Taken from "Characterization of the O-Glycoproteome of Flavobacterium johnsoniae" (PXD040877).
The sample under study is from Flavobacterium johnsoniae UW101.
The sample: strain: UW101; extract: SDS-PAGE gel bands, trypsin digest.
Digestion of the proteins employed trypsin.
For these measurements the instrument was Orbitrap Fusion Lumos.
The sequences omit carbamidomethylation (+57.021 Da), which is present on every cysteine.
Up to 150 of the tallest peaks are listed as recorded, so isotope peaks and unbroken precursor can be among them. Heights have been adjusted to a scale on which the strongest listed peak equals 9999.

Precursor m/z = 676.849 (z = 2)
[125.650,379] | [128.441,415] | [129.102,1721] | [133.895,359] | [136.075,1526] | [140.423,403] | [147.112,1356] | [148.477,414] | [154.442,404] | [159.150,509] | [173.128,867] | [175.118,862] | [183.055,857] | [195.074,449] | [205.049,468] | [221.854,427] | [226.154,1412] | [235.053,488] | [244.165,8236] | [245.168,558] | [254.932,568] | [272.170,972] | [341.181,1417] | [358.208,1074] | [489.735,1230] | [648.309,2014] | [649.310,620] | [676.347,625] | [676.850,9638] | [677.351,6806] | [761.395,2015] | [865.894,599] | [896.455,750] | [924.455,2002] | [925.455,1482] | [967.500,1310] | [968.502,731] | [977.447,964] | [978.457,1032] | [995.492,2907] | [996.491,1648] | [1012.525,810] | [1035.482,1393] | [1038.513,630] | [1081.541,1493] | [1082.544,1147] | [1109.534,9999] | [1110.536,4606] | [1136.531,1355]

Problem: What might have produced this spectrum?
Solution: VNRYDIYANPK
Probability: 99%
Runners-up: nothing close

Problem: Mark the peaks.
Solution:
b9: 1109.53
precursor²⁺: 676.85
y2: 244.17
precursor²⁺ iso1: 677.35
b9 iso1: 1110.54
b8: 995.49
b6: 761.40
b5: 648.31
b7: 924.46
y1-H2O: 129.10
b8 iso1: 996.49
Y immonium: 136.08
a9: 1081.54
b7 iso1: 925.46
y3-NH3: 341.18
y2-H2O: 226.15
y1: 147.11
a8: 967.50
b8-NH3²⁺: 489.74
a9 iso1: 1082.54
y3: 358.21
b8-NH3: 978.46
a7: 896.46
a8 iso1: 968.50
b5 iso1: 649.31
y2 iso1: 245.17

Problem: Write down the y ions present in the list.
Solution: y1, y2 and y3.